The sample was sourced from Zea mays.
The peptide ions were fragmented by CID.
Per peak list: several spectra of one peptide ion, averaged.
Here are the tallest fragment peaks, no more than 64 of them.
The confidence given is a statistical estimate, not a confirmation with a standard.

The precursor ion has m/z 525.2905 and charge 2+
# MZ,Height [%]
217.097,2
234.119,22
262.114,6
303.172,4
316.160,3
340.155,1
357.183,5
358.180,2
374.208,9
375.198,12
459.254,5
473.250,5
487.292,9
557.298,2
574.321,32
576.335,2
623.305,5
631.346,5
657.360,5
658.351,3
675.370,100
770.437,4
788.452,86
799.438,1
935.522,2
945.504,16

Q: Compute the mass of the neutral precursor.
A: 1048.566 Da, from (m/z − 1.00728) × 2.

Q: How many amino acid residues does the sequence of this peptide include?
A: 9 amino acid residues.

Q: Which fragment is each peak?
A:
- y(2), 303.172
- y(3), 374.208
- y(4), 487.292
- y(5), 574.321
- y(6), 675.370
- y(7), 788.452
- y(8), 935.522
- b(2), 262.114
- b(3), 375.198
- y(5)-NH3, 557.298
- y(6)-H2O, 657.360
- y(7)-H2O, 770.437
- y(8)-H2O++, 459.254
- b(3)-H2O, 357.183
- b(6)-H2O, 658.351
- a(2), 234.119
- b(3)-H2O isotope, 358.180

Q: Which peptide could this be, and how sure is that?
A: NFLTSLAQR
Estimated probability: 99%

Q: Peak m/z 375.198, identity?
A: m/z 375.198: b(3), the first 3 residues (NFL), charge 1+.

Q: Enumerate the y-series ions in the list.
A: y2, y3, y4, y5, y6, y7 and y8.

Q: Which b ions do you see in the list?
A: b2 and b3.